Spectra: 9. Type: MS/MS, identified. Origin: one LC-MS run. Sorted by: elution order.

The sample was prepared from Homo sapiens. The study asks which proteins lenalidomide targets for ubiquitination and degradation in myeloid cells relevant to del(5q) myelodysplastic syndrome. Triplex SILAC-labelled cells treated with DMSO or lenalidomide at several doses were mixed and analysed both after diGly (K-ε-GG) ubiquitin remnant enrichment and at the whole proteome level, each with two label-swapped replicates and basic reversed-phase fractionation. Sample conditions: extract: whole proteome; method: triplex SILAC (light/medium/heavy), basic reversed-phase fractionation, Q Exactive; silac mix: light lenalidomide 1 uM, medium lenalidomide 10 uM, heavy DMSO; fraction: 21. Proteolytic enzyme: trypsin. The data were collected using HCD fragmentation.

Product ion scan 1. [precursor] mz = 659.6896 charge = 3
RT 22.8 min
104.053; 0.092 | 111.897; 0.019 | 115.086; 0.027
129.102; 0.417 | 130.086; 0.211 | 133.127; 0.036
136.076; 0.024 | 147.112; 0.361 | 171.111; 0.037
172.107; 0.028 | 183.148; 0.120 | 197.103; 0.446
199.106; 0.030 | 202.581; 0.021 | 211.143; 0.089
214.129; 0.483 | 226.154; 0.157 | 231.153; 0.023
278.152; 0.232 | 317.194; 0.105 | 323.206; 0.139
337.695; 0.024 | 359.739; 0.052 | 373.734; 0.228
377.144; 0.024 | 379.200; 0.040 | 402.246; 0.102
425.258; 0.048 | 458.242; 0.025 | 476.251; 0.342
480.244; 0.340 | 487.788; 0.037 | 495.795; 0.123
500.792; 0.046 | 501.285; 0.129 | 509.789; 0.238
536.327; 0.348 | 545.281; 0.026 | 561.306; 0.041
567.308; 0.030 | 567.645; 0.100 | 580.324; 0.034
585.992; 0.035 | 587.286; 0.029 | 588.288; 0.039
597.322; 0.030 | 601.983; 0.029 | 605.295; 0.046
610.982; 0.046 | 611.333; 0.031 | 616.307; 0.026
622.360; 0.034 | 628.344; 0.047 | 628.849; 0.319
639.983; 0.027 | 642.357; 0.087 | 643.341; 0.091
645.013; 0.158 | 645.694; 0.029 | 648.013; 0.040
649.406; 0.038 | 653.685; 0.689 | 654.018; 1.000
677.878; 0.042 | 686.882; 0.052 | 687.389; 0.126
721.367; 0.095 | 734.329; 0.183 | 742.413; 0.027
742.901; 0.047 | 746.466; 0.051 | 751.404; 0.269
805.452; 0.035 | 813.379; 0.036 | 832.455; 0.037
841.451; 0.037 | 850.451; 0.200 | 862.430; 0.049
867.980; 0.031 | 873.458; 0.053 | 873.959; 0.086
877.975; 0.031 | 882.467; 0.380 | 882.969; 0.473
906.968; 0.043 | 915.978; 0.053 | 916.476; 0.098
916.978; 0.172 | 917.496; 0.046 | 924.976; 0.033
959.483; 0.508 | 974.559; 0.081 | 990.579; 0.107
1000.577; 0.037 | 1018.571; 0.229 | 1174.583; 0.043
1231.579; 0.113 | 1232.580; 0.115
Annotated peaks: 654.02: p-NH3^3+; 653.69: p-H2O^3+; 959.48: y8; 214.13: b2; 882.97: y17^2+ iso1; 197.10: b2-NH3; 129.10: y1-H2O; 882.47: y17^2+; 147.11: y1; 536.33: b5; 476.25: y4; 480.24: y8^2+; 751.40: b15^2+; 509.79: b11^2+; 278.15: y2; 1018.57: b11; 373.73: b7^2+; 130.09: y1-NH3; 850.45: b17^2+; 734.33: y6; 916.98: b18^2+ iso2; 226.15: int PK; 323.21: int PPK; 501.29: b11-NH3^2+; 183.15: int PL-CO; 1232.58: y12 iso1; 1231.58: y12; 990.58: a11; 317.19: b6^2+; 402.25: b8^2+; 916.48: b18^2+ iso1; 721.37: y14^2+; 104.05: immonium M; 211.14: int PL; 873.96: y17-NH3^2+; 873.46: y17-H2O^2+; 915.98: b18^2+; 686.88: b14^2+; 746.47: b7; 862.43: y7; 742.90: b15-NH3^2+; 500.79: b11-H2O^2+; 605.30: y5; 1174.58: y11; 906.97: b18-H2O^2+; 677.88: b14-H2O^2+; 379.20: y3; 841.45: b17-H2O^2+; 171.11: int LG; 1000.58: b11-H2O; 622.36: b13^2+; 199.11: int TP; 587.29: y5-H2O; 616.31: y12^2+; 458.24: y4-H2O
Interpretation: GRPPKPLGGGTPKEEPTMK [99%]
Modifications: none | Chemical formula: C86H145N25O26S | Species: Homo sapiens

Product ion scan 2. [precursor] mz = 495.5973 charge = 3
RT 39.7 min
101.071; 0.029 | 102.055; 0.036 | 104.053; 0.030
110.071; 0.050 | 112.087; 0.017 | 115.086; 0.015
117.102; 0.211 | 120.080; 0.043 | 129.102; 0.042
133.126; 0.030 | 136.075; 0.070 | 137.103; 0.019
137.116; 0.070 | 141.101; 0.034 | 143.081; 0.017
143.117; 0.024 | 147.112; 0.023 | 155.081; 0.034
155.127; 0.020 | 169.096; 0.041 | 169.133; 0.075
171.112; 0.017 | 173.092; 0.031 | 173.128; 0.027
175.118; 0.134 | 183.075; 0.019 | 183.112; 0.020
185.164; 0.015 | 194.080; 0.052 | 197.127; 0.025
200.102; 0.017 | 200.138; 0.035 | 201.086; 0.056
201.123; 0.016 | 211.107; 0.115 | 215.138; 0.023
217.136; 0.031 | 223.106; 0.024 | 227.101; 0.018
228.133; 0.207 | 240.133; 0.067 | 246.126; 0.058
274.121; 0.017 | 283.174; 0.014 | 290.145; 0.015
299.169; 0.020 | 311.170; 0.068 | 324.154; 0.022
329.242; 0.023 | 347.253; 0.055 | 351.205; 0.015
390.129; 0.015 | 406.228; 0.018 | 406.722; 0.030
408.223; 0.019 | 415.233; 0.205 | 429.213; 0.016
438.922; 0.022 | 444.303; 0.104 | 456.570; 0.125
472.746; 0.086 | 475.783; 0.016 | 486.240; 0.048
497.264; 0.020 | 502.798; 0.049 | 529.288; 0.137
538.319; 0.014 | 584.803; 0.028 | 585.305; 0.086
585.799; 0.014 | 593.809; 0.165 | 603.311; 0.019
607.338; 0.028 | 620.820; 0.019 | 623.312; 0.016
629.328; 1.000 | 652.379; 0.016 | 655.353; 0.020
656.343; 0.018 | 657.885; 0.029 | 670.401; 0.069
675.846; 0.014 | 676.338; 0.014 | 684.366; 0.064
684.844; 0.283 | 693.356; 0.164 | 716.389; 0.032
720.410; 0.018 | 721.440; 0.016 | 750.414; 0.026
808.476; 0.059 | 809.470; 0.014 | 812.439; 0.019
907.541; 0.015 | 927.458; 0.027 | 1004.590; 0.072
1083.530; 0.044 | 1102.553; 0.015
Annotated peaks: 629.33: y11^2+; 684.84: y12-NH3^2+; 228.13: b2; 415.23: y7^2+; 593.81: y10^2+; 693.36: y12^2+; 529.29: y9^2+; 175.12: y1; 211.11: b2-NH3; 472.75: y8^2+; 585.31: y5-NH3; 201.09: int AE; 486.24: y4-NH3; 102.06: immonium E; 200.14: a2; 173.09: int AE-CO; 406.72: y7-NH3^2+; 101.07: immonium Q; 584.80: y10-H2O^2+; 927.46: y8-NH3; 299.17: b3; 812.44: y7-NH3; 620.82: y11-NH3^2+; 183.08: int AE-H2O; 406.23: y7-H2O^2+; 200.10: int QA; 112.09: immonium R-NH3; 290.15: y2; 351.21: y6^2+
Interpretation: VQAELDQVVGRDR [99%]
Modifications: none | Chemical formula: C61H105N21O22 | Species: Homo sapiens

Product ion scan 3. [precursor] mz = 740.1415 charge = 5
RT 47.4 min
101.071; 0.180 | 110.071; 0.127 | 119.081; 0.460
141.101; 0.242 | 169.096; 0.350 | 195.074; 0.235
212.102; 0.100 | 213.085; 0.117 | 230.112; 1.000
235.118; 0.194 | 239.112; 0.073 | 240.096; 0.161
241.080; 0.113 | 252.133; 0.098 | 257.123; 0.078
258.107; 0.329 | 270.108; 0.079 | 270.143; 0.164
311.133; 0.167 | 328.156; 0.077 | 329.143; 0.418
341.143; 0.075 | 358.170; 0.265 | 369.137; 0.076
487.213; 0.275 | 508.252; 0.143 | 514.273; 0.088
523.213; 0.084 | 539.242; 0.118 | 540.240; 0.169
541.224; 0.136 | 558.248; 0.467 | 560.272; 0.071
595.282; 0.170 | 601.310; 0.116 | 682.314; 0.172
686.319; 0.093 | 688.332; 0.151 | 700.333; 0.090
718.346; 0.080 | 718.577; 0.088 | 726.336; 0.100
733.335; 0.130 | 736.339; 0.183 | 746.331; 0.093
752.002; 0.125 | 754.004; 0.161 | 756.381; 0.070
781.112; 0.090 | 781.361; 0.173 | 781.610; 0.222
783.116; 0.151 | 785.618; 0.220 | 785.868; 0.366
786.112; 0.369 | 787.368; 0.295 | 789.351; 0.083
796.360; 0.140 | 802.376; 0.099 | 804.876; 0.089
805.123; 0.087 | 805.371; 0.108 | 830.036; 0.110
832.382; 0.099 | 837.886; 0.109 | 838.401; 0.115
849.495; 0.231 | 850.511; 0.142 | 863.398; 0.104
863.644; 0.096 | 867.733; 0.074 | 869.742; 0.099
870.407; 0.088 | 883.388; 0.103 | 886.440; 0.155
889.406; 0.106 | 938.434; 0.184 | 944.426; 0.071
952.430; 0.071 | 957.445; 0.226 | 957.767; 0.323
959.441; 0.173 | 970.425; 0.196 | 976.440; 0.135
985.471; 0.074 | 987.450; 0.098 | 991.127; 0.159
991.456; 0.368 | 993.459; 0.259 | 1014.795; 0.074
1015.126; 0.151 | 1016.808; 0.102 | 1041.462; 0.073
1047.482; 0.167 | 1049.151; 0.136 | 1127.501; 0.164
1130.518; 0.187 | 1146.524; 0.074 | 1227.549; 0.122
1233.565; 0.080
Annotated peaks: 230.11: b2; 558.25: b5; 329.14: int QEA; 991.46: y29^3+ iso1; 487.21: b4; 358.17: b3; 993.46: b20-H2O^2+; 957.45: y28^3+; 970.43: y9; 938.43: y27^3+; 101.07: immonium Q; 682.31: y6; 595.28: y5; 540.24: b5-H2O; 311.13: int QEA-H2O; 270.14: int PAT; 1127.50: y22^2+; 991.13: y29^3+; 1015.13: y30^3+ iso1; 508.25: y4; 796.36: y7; 541.22: b5-NH3; 733.34: y14^2+; 110.07: immonium H; 752.00: y22^3+; 1227.55: y12; 539.24: int PATGPD; 213.09: b2-NH3; 830.04: y24^3+; 883.39: y8; 212.10: b2-H2O; 726.34: b7; 252.13: int PGP; 270.11: int GPD; 341.14: b3-NH3; 1014.80: y30^3+; 867.73: y25^3+; 1041.46: y20-H2O^2+; 944.43: y18^2+
Interpretation: TQQEAPATGPDLPHPGPDGHLDTHSGLSSNSSMTTR [99%]
Modifications: none | Chemical formula: C152H238N48O58S | Species: Homo sapiens

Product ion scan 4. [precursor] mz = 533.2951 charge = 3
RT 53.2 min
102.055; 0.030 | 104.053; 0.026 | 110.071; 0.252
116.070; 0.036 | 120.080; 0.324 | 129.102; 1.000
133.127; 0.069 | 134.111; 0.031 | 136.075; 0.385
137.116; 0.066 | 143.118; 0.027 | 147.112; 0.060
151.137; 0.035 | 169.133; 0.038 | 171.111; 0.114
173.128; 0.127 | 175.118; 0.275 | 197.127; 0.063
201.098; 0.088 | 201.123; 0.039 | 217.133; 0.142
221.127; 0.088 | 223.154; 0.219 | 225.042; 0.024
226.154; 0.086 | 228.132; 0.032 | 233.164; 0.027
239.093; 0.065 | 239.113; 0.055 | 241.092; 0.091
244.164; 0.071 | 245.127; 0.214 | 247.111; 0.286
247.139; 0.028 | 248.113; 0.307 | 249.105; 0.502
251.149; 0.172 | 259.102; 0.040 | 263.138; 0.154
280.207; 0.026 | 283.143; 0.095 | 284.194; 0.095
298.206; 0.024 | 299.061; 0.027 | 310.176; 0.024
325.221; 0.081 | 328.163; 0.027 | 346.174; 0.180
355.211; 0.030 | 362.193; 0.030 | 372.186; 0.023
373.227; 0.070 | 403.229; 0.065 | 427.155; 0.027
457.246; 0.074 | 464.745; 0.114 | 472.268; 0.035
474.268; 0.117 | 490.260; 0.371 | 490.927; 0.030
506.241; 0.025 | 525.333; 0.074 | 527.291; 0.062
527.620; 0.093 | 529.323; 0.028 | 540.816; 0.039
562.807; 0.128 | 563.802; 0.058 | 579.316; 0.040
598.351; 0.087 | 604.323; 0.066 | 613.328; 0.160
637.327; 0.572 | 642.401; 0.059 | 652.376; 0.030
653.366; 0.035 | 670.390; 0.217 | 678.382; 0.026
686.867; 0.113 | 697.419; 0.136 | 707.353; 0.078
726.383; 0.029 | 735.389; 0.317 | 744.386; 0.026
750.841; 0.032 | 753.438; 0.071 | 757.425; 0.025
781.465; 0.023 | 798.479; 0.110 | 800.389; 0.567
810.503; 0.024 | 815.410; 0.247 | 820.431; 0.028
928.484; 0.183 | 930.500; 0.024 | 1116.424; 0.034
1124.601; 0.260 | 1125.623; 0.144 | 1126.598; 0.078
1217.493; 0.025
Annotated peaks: 637.33: y5; 800.39: y6; 136.08: immonium Y; 490.26: y4; 120.08: immonium F; 735.39: y12^2+; 175.12: y1; 1124.60: y9; 670.39: b6; 245.13: int PF; 928.48: y7; 346.17: int PFT; 613.33: y10^2+; 217.13: int PF-CO; 562.81: y9^2+; 173.13: int SI-CO; 474.27: b4; 464.75: y7^2+; 686.87: y11^2+; 798.48: b7; 527.62: p-NH3^3+; 226.15: b2; 325.22: int PVK; 457.25: b4-NH3; 604.32: y10-H2O^2+; 403.23: y3; 197.13: int PV; 527.29: p-H2O^3+; 201.12: int SI; 169.13: int PV-CO; 653.37: b6-NH3; 472.27: b8-H2O^2+; 652.38: b6-H2O; 355.21: b3-H2O; 726.38: y12-H2O^2+; 328.16: int PFT-H2O
Interpretation: KPFTPVKYFSIDR [99%]
Modifications: none | Chemical formula: C77H116N18O19 | Species: Homo sapiens

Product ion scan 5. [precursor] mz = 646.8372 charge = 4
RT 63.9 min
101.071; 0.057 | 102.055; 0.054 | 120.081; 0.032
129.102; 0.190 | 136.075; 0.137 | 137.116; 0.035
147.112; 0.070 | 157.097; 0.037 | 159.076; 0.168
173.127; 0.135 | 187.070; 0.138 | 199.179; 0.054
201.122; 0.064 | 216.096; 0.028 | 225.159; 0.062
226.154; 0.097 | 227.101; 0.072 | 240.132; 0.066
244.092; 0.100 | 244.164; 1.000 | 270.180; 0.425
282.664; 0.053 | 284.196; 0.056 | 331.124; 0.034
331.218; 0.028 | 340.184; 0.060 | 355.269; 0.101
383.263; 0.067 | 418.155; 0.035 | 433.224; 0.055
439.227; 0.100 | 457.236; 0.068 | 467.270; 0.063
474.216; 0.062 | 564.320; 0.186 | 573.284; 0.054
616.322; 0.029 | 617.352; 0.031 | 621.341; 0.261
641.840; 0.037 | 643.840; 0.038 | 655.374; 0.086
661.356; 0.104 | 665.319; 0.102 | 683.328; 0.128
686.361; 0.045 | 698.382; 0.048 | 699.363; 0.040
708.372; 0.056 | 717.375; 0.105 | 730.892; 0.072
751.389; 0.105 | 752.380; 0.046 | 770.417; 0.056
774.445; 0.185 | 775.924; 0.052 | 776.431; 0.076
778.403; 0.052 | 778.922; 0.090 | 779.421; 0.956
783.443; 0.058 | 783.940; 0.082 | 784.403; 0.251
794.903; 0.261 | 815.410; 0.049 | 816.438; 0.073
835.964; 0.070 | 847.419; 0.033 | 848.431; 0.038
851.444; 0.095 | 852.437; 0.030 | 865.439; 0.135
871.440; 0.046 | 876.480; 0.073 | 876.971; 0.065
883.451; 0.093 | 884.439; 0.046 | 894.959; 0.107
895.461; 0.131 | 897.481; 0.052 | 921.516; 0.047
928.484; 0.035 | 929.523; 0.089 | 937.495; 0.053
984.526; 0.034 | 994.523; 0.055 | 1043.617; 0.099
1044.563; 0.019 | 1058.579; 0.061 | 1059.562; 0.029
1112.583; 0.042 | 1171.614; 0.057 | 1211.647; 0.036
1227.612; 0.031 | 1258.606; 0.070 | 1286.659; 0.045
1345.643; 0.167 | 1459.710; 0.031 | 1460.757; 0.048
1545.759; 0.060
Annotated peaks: 244.16: y2; 794.90: y14^2+; 129.10: y1-H2O; 865.44: b8-H2O; 895.46: y16^2+ iso1; 683.33: b6; 894.96: y16^2+; 717.38: y6; 751.39: y13^2+; 665.32: b6-H2O; 439.23: b4-H2O; 226.15: y2-H2O; 851.44: y15^2+; 883.45: b8; 929.52: y8; 816.44: y7; 147.11: y1; 457.24: b4; 240.13: b2-H2O; 474.22: int TKED; 1058.58: y9; 340.18: int PEL; 101.07: immonium Q; 433.22: b8-H2O^2+; 102.06: a1; 778.40: b7-H2O; 1286.66: y11; 699.36: y6-H2O; 643.84: y11^2+; 418.16: int SSQD; 331.12: int SQD; 616.32: y5
Interpretation: EKQAPELSLSSQDLELVTKEDPK [99%]
Modifications: none | Chemical formula: C111H186N28O42 | Species: Homo sapiens

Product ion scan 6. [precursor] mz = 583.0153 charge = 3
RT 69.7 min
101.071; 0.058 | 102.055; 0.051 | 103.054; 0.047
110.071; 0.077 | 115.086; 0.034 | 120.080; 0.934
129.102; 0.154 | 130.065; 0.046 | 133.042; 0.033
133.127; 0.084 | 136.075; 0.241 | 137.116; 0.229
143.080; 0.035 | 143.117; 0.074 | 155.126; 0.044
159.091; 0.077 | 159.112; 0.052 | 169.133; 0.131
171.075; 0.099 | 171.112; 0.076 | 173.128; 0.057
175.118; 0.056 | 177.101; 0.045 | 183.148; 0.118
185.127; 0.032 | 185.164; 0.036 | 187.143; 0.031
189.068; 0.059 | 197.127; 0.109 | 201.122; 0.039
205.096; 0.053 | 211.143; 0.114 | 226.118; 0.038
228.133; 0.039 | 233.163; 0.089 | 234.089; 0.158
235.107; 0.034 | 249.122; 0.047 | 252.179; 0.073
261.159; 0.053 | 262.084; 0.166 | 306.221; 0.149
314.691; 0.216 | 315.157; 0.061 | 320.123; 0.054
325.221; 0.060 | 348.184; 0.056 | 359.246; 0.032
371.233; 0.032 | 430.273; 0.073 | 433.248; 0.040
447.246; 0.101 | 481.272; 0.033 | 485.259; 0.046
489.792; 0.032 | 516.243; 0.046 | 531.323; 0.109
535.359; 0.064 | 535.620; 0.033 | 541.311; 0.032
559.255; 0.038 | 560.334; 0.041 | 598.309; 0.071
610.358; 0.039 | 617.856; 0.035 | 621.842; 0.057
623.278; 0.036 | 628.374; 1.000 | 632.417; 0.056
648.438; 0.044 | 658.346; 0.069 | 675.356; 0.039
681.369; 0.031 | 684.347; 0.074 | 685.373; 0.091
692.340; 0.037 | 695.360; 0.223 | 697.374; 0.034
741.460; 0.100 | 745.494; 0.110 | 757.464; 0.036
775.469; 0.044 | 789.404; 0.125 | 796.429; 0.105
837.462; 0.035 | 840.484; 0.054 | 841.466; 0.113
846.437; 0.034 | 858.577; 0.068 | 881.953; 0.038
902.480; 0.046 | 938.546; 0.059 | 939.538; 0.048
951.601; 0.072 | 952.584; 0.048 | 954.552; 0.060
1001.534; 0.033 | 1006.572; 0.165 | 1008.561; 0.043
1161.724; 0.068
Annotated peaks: 628.37: y6; 314.69: y6^2+; 262.08: b2; 1006.57: b9; 234.09: a2; 531.32: y5; 796.43: b7; 447.25: b8^2+; 741.46: y7; 430.27: y4; 951.60: y9; 1161.72: y11; 535.36: int PVKPI; 325.22: int PVK; 175.12: y1; 560.33: b10^2+; 610.36: y6-H2O; 133.04: a1; 371.23: y7^2+
Interpretation: C[Carbamidomethyl]TPVKPIPIIPTALAR [99%]
Modifications: carbamidomethylation on C1 | Chemical formula: C80H139N21O20S | Species: Homo sapiens

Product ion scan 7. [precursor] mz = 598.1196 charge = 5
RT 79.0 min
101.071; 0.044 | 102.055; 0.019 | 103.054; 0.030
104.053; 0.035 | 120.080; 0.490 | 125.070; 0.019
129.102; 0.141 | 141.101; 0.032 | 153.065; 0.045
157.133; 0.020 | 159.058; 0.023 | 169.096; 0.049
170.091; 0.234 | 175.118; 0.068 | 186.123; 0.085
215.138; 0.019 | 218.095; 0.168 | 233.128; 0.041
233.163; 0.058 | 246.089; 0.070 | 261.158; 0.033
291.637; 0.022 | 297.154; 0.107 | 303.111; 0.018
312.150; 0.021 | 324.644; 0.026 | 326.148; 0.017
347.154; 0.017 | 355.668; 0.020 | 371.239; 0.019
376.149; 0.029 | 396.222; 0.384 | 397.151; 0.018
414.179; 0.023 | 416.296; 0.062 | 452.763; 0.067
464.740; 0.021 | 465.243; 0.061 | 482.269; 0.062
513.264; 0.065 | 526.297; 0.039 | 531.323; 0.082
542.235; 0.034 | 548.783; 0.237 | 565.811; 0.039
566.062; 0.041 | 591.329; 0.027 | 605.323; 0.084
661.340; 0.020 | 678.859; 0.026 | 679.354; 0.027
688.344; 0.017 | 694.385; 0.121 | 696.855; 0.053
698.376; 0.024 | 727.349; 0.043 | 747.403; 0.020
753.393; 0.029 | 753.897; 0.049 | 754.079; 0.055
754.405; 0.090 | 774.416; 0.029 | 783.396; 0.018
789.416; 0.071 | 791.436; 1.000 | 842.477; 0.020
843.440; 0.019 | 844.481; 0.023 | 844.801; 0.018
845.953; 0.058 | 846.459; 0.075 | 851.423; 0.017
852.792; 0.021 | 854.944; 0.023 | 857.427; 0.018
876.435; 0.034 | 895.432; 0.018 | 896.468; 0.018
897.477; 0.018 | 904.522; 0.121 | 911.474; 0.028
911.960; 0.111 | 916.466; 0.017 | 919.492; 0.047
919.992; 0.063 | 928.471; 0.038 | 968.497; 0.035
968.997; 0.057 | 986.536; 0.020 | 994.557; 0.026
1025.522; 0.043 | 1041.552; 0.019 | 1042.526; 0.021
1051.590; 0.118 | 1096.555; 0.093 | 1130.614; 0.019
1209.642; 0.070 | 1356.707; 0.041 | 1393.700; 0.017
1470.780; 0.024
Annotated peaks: 791.44: y6; 120.08: immonium F; 396.22: y6^2+; 218.10: a2; 694.39: y5; 904.52: y7; 1051.59: y8; 911.96: b17^2+; 297.15: int PAQ; 186.12: int GK; 531.32: y4; 246.09: b2; 175.12: y1; 452.76: y7^2+; 416.30: y3; 465.24: int PAQPA; 233.16: int LF-CO; 969.00: b18^2+ iso1; 754.08: y19^3+; 169.10: int PA; 101.07: immonium Q; 727.35: b7; 526.30: y8^2+; 968.50: b18^2+; 104.05: immonium M; 876.44: b16^2+; 261.16: int LF; 141.10: int PA-CO; 376.15: int PYD; 774.42: y6-NH3; 414.18: b4-NH3; 291.64: b6-NH3^2+; 852.79: y22^3+; 355.67: b7-NH3^2+; 102.06: immonium E; 1130.61: y19^2+; 303.11: b3; 895.43: b9
Interpretation: NMGKPAQPALSREELEALFLPYDLKR [99%]
Modifications: none | Chemical formula: C134H216N36O39S | Species: Homo sapiens

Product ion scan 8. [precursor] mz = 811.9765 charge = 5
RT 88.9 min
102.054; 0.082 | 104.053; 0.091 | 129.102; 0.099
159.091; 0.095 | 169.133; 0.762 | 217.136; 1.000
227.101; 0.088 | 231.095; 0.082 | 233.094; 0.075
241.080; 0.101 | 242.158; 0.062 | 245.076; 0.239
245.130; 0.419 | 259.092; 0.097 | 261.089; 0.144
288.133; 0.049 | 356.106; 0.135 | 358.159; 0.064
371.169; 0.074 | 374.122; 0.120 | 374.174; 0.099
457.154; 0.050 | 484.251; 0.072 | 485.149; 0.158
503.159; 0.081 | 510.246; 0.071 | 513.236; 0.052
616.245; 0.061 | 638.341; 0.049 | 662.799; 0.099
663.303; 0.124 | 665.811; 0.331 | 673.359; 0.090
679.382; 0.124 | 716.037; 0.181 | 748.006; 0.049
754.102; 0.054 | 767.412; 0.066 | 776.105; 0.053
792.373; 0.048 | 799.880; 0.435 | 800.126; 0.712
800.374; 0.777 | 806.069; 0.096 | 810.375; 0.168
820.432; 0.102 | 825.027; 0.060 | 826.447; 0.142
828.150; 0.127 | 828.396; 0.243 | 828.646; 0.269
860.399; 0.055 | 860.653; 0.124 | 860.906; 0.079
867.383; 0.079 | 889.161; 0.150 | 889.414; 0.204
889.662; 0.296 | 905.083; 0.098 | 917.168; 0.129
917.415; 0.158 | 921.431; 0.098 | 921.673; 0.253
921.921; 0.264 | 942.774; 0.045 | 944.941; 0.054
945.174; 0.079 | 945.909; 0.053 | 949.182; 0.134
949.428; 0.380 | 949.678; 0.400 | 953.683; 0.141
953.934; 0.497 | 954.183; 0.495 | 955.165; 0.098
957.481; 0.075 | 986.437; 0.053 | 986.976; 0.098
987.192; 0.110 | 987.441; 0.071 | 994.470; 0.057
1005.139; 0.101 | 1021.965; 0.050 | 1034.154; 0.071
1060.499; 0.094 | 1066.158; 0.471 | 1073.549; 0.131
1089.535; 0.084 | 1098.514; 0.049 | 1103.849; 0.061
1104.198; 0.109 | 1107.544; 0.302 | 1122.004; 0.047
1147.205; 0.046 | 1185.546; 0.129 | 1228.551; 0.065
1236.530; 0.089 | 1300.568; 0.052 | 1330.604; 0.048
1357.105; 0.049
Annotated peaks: 217.14: a2; 800.37: b20^3+; 1066.16: y26^3+; 245.13: b2; 374.17: b3; 905.08: y22^3+; 159.09: immonium W; 104.05: immonium M; 1236.53: y20^2+; 102.05: immonium E; 503.16: int EEDE; 867.38: y21^3+; 371.17: int PSW; 484.25: int LPSW; 510.25: y4; 358.16: int DEL; 1103.85: y27^3+; 1300.57: y21^2+; 513.24: y8^2+; 1357.11: y22^2+; 638.34: y5; 748.01: y18^3+; 1122.00: b19^2+; 942.77: y23^3+
Interpretation: LMEEDELPSWIIKDDAEVERLTC[Carbamidomethyl]EEEEEKMFGR [90%]
Modifications: carbamidomethylation on C23 | Chemical formula: C173H271N43O63S3 | Species: Homo sapiens

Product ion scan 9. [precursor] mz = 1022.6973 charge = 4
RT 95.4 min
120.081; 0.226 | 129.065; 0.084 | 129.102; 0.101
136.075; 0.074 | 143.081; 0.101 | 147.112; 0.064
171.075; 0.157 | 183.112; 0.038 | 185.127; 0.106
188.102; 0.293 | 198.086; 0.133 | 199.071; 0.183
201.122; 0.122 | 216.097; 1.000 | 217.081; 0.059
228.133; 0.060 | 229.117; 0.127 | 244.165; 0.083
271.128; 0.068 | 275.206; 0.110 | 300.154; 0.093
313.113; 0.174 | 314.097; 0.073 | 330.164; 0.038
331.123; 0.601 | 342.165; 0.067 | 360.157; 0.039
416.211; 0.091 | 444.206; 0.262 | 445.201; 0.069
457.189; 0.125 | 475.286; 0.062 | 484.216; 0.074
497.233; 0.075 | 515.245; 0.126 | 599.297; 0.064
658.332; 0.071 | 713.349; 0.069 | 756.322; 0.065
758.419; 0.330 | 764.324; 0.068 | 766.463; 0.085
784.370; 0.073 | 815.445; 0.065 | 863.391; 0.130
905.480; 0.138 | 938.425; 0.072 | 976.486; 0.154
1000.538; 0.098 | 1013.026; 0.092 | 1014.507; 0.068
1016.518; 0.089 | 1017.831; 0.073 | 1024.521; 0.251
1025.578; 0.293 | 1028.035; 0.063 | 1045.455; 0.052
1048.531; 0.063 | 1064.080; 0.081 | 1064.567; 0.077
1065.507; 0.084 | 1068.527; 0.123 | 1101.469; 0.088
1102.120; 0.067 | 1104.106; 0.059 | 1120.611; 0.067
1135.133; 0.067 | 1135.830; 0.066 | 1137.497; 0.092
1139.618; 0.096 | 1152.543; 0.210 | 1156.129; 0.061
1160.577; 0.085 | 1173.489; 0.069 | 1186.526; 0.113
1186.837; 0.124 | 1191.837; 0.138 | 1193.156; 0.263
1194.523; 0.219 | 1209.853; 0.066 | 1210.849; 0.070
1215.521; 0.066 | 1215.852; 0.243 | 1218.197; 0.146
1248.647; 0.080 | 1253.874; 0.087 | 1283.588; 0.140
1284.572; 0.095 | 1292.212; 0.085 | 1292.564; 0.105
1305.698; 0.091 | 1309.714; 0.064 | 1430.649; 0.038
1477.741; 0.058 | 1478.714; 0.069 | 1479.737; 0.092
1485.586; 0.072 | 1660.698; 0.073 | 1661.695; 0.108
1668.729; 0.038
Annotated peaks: 216.10: b2; 331.12: b3; 758.42: y6; 188.10: a2; 444.21: b4; 1215.85: y31^3+ iso1; 120.08: immonium F; 1152.54: y9; 199.07: b2-NH3; 313.11: b3-H2O; 1283.59: y10; 1191.84: y30^3+; 905.48: y7; 198.09: b2-H2O; 515.25: b5; 275.21: y2; 1661.70: y13 iso1; 129.10: y1-H2O; 300.15: int DLA; 416.21: a4; 1065.51: y8; 497.23: b5-H2O; 484.22: int PWAE; 314.10: b3-NH3; 1660.70: y13; 1215.52: y31^3+; 147.11: y1; 475.29: y4; 1430.65: y11; 330.16: int TDL
Interpretation: NTDLAGNTEMEQC[Carbamidomethyl]HVDAIVDTLDDFMSC[Carbamidomethyl]FPWAEKK [90%]
Modifications: carbamidomethylation on C13 and carbamidomethylation on C28 | Chemical formula: C174H263N45O61S4 | Species: Homo sapiens